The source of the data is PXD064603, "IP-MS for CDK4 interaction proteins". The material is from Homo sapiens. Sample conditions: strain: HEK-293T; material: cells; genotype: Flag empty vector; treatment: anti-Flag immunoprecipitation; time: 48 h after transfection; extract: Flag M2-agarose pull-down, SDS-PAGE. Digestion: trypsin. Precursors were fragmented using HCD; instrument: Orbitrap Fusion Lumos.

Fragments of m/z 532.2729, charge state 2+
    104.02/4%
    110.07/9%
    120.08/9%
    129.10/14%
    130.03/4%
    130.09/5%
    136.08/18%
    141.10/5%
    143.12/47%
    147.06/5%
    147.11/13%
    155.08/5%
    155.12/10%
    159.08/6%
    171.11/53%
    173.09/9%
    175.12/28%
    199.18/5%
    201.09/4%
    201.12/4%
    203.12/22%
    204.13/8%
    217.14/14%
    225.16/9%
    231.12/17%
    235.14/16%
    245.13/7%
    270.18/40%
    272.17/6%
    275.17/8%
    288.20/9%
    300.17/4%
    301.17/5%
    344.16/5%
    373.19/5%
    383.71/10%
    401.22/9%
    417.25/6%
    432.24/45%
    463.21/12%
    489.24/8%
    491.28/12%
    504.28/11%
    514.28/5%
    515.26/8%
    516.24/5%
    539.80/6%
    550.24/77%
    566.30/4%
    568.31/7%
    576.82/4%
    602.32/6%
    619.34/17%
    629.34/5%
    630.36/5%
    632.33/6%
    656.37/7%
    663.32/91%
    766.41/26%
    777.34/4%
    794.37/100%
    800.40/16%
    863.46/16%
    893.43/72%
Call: AVVMISC[+71.0371]NR (75%)
Ion assignments:
175.12: y1+
463.21: y3+
550.24: y4+
663.32: y5+
794.37: y6+
893.43: y7+
171.11: b2+
270.18: b3+
401.22: b4+
777.34: y6-NH3+
143.12: a2+
201.12: internal IS
203.12: internal VM-CO
217.14: internal MI-CO
231.12: internal VM
245.13: internal MI